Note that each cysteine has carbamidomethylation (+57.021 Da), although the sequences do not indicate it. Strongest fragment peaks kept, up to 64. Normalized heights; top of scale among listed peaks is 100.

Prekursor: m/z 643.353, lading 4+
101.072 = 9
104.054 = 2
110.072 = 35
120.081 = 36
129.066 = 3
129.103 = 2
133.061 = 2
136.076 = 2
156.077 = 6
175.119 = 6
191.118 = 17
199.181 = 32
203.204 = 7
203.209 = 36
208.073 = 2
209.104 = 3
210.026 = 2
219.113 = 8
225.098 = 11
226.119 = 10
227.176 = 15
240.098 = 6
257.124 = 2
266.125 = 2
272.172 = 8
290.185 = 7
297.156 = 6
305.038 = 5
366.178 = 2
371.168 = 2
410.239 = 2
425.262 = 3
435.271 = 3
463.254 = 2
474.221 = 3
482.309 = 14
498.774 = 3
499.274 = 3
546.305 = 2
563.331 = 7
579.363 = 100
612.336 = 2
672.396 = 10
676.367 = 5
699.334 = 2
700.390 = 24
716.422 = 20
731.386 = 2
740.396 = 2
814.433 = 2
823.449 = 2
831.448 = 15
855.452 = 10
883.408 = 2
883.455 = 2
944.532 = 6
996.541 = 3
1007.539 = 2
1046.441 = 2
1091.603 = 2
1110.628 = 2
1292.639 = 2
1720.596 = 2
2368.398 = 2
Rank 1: LLAHQHPQAINQQFLN[+0.9840]HPPIPR (prob. 99%)
Theoretical neutral mass: 2569.3666 Da; Taxon: Homo sapiens; Precursor neutral mass: 2569.383 Da; Order not fixed by the main ion series: A3-H4, P7-Q8, P19-I20
Fragment ions: y1 (175.119) | y2 (272.172) | y4 (482.309) | y5 (579.363) | y5++ (290.185) | y6 (716.422) | y7 (831.448) | y8 (944.532) | y9 (1091.603) | y9++ (546.305) | y12++ (731.386) | y14++ (823.449) | b2 (227.176) | b4 (435.271) | b5 (563.331) | b6 (700.390) | b8++ (463.254) | b9 (996.541) | b9++ (498.774) | b11++ (612.336) | b12++ (676.367) | b13++ (740.396) | a2 (199.181) | a6 (672.396) | internal-AH (209.104) | internal-PQ (226.119) | internal-QQ (257.124) | internal-HQ (266.125) | internal-PQA (297.156) | internal-LN[+0.9840]H (366.178) | internal-NQQ (371.168) | internal-PQAI (410.239) | internal-AHQH (474.221) | imm(Q) (101.072) | imm(H) (110.072) | imm(F) (120.081) | b9++ isotope (499.274)

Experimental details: Sample origin: Homo sapiens. Conditions of this sample: strain: U2OS; material: cells; method: Q Exactive HF; fraction: F3. The proteins had been digested by trypsin. For these spectra the fragmentation method was HCD.